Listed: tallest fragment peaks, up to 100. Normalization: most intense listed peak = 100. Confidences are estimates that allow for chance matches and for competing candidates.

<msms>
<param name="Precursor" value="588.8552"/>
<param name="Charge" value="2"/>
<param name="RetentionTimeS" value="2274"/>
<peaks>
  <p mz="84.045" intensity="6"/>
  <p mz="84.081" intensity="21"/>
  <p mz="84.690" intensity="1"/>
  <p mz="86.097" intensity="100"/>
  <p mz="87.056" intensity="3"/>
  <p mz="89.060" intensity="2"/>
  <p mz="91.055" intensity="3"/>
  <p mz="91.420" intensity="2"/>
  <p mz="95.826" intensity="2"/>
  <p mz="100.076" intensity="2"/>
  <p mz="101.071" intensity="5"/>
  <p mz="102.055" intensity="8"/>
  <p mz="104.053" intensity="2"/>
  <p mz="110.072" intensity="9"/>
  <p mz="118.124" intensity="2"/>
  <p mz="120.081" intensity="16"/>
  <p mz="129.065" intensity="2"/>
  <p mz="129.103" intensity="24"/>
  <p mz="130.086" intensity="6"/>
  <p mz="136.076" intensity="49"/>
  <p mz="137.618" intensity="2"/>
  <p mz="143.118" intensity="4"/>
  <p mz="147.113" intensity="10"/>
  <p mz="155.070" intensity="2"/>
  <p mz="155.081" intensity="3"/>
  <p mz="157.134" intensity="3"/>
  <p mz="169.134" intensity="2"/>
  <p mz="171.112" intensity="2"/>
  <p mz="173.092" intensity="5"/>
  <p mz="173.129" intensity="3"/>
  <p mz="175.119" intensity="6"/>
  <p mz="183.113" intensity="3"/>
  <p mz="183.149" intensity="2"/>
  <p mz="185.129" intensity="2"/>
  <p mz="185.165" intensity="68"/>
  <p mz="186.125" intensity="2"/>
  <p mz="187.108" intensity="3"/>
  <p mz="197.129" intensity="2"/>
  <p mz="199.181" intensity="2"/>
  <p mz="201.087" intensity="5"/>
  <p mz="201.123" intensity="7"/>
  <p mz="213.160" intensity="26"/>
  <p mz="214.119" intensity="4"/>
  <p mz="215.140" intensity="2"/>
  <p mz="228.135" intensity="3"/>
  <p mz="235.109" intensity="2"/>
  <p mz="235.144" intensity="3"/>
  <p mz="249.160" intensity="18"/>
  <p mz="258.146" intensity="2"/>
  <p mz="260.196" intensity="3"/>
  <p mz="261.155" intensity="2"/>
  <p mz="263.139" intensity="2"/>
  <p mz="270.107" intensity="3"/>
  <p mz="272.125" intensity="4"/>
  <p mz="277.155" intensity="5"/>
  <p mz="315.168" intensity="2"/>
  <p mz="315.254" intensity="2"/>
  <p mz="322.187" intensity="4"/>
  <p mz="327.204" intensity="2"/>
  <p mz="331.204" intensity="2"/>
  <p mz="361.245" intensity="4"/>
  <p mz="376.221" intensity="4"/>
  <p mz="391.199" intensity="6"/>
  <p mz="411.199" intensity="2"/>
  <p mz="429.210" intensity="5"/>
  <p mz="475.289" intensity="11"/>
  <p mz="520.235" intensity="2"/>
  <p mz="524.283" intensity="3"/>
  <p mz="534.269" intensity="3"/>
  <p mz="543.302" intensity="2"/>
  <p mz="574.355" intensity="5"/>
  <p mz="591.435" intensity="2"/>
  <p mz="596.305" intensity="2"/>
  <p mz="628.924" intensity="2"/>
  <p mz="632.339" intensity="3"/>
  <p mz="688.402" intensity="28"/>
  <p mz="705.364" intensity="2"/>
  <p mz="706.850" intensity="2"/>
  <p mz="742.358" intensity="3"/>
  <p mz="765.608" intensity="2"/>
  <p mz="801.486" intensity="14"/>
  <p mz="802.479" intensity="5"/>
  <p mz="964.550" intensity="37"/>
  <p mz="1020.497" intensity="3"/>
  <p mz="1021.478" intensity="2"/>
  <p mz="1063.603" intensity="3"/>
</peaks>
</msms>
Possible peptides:
- LVYINVNTLK - near certain, 99%
Mods: none
Elemental formula: C55H93N13O15
Monoisotopic mass: 1175.6914 Da
Mass error: +3.8 ppm
Matched intensity: 72%
Cleavages seen: 9 of 9
From protein: 3-dehydroquinate synthase (aroB, B0M9S9)
Position in protein: 167-176
Protein's organism: Anaerostipes caccae
Observed mass: 1175.696 Da
Interpreted peaks:
84.081 → imm K-NH3
86.097 → imm L/I
87.056 → imm N
129.103 → y1-H2O
130.086 → y1-NH3
136.076 → imm Y
147.113 → y1
185.165 → a2
186.125 → int NV-CO
197.129 → int TL-H2O
213.160 → b2
214.119 → int NV
215.140 → int TL
228.135 → int IN
235.144 → int VY-CO
249.160 → int YI-CO
260.196 → y2
263.139 → int VY
277.155 → int YI
315.168 → int VNT
327.204 → int INV
361.245 → y3
376.221 → b3
391.199 → int YIN
429.210 → int NVNT
475.289 → y4
574.355 → y5
688.402 → y6
801.486 → y7
964.550 → y8
1063.603 → y9

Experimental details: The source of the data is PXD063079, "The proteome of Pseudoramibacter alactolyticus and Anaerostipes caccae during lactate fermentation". Species listed for the study: Anaerostipes caccae and Pseudoramibacter alactolyticus. Mid-exponential cell pellets lysed by bead beating in deoxycholate/B-PER, TCA precipitation, reduction/alkylation, trypsin digestion, C18 tip cleanup; label-free nanoLC-MS/MS on Q Exactive, C18, positive mode, Top10 DDA. Experimental condition: material: cells; time: mid-exponential phase. Cleavage enzyme: trypsin. Fragment spectra were generated by HCD and measured on Q Exactive.